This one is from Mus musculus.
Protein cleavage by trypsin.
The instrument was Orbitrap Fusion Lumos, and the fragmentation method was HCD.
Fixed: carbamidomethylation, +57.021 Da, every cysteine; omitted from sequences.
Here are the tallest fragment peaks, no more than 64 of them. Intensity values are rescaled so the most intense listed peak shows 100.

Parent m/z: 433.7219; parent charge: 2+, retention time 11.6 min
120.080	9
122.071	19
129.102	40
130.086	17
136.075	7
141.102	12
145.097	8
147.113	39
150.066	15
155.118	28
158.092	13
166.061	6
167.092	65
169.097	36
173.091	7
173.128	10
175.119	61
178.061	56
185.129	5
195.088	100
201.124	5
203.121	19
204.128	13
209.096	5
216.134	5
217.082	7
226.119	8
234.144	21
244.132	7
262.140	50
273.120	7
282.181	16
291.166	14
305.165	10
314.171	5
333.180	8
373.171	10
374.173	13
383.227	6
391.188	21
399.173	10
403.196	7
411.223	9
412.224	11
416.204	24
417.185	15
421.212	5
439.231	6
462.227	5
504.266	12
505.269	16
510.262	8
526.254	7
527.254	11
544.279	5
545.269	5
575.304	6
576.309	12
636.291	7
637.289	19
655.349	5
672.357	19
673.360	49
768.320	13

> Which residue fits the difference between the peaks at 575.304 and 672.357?
Here the gap is 97.053, a match for proline (P) with its residue mass of 97.053.

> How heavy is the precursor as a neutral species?
865.429 Da, the result of (m/z minus 1.00728) times 2.

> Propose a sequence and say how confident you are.
GHPALEDK (99%)

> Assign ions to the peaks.
m/z 147.113: y1
m/z 262.140: y2
m/z 504.266: y4
m/z 575.304: y5
m/z 672.357: y6
m/z 195.088: b2
m/z 129.102: y1-H2O
m/z 130.086: y1-NH3
m/z 244.132: y2-H2O
m/z 373.171: y3-H2O
m/z 167.092: a2
m/z 282.181: int(PAL)
m/z 314.171: int(ALE)
m/z 411.223: int(PALE)
m/z 526.254: int(PALED)

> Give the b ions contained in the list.
b2.